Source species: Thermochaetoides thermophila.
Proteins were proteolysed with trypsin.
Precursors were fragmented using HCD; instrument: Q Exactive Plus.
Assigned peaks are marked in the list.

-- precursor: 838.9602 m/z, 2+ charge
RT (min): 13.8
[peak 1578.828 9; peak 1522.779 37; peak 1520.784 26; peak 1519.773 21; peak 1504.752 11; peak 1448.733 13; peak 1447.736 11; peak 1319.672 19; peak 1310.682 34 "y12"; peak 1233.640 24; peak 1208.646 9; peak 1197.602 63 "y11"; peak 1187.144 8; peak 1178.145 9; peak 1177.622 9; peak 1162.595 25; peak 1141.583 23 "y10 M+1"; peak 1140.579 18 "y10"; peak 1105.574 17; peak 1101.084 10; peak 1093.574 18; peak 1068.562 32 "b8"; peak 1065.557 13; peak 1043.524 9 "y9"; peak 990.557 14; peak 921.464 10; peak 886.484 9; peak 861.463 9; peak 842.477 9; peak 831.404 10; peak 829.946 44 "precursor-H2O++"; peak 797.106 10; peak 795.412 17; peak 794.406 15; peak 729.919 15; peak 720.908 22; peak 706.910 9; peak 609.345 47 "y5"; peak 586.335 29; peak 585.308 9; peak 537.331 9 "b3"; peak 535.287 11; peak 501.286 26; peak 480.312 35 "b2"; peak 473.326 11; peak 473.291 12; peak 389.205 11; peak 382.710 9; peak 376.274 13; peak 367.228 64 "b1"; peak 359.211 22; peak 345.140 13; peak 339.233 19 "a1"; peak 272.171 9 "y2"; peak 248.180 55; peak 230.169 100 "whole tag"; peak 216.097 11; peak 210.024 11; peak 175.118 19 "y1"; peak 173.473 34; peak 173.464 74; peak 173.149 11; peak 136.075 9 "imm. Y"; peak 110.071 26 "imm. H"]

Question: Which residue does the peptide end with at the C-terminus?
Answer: Residue: arginine (R).

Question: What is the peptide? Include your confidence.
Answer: (tmt)-HIGPGVYDIHSPR (probable)

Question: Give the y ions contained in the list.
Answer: y1, y2, y5, y9, y10, y11 and y12.

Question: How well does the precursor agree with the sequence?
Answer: The calculated m/z comes out at 838.9571, for an error of +3.6 ppm.